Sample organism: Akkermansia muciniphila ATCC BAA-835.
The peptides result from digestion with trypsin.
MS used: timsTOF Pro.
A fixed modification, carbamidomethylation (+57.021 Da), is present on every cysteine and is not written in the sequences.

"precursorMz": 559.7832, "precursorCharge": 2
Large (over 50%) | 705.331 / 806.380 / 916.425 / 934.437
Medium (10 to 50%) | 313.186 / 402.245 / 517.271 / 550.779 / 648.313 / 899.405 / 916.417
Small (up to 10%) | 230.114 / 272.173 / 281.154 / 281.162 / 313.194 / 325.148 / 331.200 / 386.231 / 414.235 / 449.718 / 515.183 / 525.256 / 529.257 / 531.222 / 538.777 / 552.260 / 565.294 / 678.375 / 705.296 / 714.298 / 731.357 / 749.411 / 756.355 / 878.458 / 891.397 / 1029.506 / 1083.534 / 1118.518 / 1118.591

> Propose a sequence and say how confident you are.
AIQTGMDNLR
ID confidence: confident, 99%
Close rivals: none found

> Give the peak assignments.
806.380: y7; 705.331: y6; 934.437: y8; 916.425: y8-18; 517.271: y4; 550.779: parent-18^2; 402.245: y3; 648.313: y5; 313.186: b3; 1029.506: y9-18; 414.235: b4; 230.114: internal QT

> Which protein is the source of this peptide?
Glutamine synthetase catalytic region (Amuc_1258, B2URJ8), residues 668 to 677.

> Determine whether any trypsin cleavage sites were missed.
It has none.

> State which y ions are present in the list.
y3, y4, y5, y6, y7 and y8.

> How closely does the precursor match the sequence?
We calculate m/z 559.7848, so the error is -2.8 ppm.